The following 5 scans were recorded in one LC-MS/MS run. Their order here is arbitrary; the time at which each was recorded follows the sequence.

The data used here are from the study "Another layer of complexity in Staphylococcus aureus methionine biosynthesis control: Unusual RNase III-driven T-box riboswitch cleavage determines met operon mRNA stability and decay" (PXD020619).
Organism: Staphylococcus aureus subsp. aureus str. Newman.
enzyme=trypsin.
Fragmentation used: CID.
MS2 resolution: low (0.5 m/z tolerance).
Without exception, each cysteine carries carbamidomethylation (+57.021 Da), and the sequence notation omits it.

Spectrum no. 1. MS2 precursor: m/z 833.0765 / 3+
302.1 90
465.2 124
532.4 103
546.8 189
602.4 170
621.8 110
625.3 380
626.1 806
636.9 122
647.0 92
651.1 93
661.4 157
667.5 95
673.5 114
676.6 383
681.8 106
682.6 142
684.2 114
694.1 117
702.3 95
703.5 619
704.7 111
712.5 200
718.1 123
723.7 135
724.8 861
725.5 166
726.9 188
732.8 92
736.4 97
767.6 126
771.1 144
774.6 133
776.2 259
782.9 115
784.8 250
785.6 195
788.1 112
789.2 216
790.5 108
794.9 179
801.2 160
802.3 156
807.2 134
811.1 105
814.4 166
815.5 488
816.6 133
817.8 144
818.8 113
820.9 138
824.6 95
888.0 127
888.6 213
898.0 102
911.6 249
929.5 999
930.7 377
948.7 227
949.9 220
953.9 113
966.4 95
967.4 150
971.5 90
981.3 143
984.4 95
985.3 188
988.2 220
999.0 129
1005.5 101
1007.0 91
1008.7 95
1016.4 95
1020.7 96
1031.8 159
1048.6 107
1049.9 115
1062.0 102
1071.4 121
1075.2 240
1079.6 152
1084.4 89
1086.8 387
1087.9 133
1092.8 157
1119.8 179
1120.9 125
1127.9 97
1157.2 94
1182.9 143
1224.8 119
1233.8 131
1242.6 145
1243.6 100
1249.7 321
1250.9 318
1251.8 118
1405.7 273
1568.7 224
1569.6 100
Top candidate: EAISAHLDELYYYPETGSPTLK (almost certain)
Ion assignments: y6 = 602.4, y9 = 929.5, y15(2+) = 888.6, b9 = 966.4, b10 = 1079.6, b11 = 1242.6, b11(2+) = 621.8, b12 = 1405.7, b13 = 1568.7, b15(2+) = 898.0, b16(2+) = 948.7, b18(2+) = 1020.7, b20(2+) = 1119.8, y8-H2O = 814.4, y8-NH3 = 815.5, y7 or b12(2+) = 703.5, y19(2+) or y10 = 1092.8, y8-NH3 isotope = 816.6, y9 isotope = 930.7, b11 isotope = 1243.6, b13 isotope = 1569.6
Eluted at 107.8 min

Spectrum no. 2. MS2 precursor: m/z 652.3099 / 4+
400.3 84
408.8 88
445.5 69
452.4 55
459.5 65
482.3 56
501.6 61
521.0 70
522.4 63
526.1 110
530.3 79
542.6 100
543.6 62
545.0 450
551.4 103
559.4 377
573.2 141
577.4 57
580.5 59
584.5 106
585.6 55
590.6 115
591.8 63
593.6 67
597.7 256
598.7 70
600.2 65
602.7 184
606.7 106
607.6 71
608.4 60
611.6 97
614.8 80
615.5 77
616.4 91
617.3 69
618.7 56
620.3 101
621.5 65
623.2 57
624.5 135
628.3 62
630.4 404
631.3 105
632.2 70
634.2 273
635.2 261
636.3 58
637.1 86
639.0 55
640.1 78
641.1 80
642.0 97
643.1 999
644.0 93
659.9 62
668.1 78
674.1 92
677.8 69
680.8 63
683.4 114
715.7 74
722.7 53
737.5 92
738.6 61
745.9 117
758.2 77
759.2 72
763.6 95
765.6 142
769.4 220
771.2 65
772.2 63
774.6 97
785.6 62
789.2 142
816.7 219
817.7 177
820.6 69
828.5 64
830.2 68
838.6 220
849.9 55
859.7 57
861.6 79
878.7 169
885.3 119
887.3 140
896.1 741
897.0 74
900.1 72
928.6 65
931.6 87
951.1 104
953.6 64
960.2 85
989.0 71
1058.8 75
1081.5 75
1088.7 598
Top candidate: WNPAHPGTHQYATDVDWANINAK (almost certain)
Ion assignments: y4 = 445.5, y5 = 559.4, y6 = 630.4, y7 = 816.7, y8 = 931.6, b8 = 861.6, b14(2+) = 789.2, b15(2+) = 838.6, b16(2+) = 896.1, y6 isotope = 631.3
Eluted at 76.4 min

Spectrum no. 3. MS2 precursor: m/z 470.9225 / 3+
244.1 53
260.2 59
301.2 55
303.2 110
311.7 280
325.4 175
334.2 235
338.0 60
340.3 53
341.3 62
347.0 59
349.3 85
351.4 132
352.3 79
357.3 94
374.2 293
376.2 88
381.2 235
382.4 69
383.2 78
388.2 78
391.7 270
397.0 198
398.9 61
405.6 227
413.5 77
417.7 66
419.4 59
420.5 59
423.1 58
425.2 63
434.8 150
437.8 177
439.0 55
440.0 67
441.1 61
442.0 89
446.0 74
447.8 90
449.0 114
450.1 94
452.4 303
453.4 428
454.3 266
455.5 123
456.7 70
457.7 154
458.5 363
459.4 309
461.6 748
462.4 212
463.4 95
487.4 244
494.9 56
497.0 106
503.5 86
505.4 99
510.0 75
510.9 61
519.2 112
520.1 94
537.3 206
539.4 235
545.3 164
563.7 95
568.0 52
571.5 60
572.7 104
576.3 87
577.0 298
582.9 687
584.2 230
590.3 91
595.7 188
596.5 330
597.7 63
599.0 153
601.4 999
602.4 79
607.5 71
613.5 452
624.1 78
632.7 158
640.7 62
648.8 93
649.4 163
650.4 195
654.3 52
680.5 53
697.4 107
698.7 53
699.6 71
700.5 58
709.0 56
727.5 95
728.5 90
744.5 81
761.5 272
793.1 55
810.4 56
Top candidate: LTHANLCNINLK (almost certain)
Ion assignments: y2 = 260.2, y3 = 374.2, y4 = 487.4, y5 = 601.4, y6 = 761.5, y6(2+) = 381.2, y7(2+) = 437.8, y8(2+) = 494.9, y10(2+) = 599.0, y11(2+) = 649.4, b5 = 537.3, b6 = 650.4, b7 = 810.4, b7(2+) = 405.6, b10(2+) = 576.3, b3-H2O = 334.2, y5 isotope = 602.4
Eluted at 50.7 min

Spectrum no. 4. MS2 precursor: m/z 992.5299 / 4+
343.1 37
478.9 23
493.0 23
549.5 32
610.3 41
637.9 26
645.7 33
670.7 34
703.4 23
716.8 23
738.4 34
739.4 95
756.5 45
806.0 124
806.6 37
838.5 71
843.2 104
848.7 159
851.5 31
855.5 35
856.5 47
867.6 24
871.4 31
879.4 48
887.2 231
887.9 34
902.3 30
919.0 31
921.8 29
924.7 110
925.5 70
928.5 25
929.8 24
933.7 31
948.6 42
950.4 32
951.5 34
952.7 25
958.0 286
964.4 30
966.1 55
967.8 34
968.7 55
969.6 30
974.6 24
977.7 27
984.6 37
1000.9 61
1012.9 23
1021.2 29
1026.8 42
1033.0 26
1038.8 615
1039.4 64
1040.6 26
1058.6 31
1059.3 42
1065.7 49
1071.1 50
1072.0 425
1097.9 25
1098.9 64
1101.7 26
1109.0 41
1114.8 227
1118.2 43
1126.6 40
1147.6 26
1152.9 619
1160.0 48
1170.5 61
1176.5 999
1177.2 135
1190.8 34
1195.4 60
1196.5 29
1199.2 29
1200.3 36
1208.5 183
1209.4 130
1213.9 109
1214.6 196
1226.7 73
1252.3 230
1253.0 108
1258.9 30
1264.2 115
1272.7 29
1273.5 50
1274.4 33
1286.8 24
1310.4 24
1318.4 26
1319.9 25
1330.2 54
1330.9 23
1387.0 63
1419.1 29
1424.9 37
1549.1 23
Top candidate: GGVDLANEVLEVIDQPNSFKPLYELELPLEQKIEK (almost certain)
Ion assignments: y8 = 984.6, y10 = 1226.7, y17(2+) = 1059.3, y20(2+) = 1208.5, y20(3+) = 806.0, y21(3+) = 848.7, y23(3+) = 924.7, y24(3+) = 958.0, y31(3+) = 1213.9, y32(3+) = 1252.3, b9 = 855.5, b8-NH3 = 739.4, y22(3+) or y7 = 887.2
Eluted at 145.4 min

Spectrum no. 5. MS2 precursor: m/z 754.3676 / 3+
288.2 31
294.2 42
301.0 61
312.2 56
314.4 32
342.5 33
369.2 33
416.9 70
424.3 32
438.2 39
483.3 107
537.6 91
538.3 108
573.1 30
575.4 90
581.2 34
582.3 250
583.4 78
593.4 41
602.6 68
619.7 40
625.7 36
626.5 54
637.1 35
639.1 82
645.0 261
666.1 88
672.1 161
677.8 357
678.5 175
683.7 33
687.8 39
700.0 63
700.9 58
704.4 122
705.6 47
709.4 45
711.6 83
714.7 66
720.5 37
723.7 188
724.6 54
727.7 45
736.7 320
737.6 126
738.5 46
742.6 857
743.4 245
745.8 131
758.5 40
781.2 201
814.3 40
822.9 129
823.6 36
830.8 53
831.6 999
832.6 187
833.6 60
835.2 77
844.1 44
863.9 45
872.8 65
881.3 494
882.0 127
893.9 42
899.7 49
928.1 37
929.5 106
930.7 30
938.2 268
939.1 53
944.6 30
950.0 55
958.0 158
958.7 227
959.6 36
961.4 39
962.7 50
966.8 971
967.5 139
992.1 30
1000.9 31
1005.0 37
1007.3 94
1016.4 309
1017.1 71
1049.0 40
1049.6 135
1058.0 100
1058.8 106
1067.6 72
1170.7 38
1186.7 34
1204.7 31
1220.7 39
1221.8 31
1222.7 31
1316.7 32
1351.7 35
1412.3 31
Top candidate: ETVGNVTDNKELEKEGQQDK (almost certain)
Ion assignments: y5 = 575.4, y6 = 704.4, y8 = 961.4, y11(2+) = 666.1, y12(2+) = 723.7, y13(2+) = 781.2, y14(2+) = 831.6, y15(2+) = 881.3, y16(2+) = 938.2, y17(2+) = 966.8, y17(3+) = 645.0, y18(2+) = 1016.4, y18(3+) = 677.8, y19(3+) = 711.6, b15(2+) = 844.1, b3-H2O = 312.2, b4-H2O = 369.2, b5-H2O = 483.3, b6-H2O or b16(3+) = 582.3
Eluted at 43.5 min